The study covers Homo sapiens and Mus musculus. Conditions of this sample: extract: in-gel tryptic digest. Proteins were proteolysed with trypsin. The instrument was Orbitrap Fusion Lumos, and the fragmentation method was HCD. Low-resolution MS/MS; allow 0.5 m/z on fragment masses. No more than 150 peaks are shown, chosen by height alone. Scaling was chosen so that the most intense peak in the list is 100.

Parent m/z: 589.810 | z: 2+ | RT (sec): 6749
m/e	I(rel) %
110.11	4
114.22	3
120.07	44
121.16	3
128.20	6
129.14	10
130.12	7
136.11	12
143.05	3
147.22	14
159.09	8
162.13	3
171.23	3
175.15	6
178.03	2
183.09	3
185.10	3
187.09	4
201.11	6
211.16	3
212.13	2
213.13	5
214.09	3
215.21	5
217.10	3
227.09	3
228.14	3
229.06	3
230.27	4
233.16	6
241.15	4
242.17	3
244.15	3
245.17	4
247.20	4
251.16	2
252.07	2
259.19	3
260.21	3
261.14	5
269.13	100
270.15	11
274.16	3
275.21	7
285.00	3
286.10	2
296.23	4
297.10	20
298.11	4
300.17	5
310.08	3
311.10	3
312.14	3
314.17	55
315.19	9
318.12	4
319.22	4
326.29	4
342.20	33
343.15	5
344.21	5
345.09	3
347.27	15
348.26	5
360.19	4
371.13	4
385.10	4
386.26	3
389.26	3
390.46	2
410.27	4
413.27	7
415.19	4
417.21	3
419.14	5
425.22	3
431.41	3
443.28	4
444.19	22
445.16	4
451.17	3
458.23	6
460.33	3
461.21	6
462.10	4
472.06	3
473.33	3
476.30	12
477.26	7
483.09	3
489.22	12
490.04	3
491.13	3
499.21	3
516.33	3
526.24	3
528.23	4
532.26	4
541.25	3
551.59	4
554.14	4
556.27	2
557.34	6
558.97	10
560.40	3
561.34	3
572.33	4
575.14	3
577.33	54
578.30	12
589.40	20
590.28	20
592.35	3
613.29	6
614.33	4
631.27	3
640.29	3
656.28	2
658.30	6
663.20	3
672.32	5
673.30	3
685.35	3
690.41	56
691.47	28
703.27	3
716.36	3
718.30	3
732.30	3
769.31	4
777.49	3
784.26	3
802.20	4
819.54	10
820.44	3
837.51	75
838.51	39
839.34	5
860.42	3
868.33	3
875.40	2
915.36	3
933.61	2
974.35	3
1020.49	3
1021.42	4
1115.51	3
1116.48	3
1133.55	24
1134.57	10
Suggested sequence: C(nem)LFLTESLK [very high]
Formula: C54H87N11O16S; Calculated mass: 1177.6053 Da; Explained intensity: 41%; Backbone bonds with an ion: 7 of 8; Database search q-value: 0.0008; Measured neutral mass: 1177.605 Da
Marked peaks:
147.22: y1
260.21: y2
347.27: y3
476.30: y4
577.33: y5
690.41: y6
837.51: y7
342.20: b2
489.22: b3
129.14: y1-H2O
819.54: y7-H2O
685.35: b5-H2O
201.11: a1
314.17: a2
461.21: a3
120.07: imm F
490.04: b3 13C
578.30: y5 13C
691.47: y6 13C
838.51: y7 13C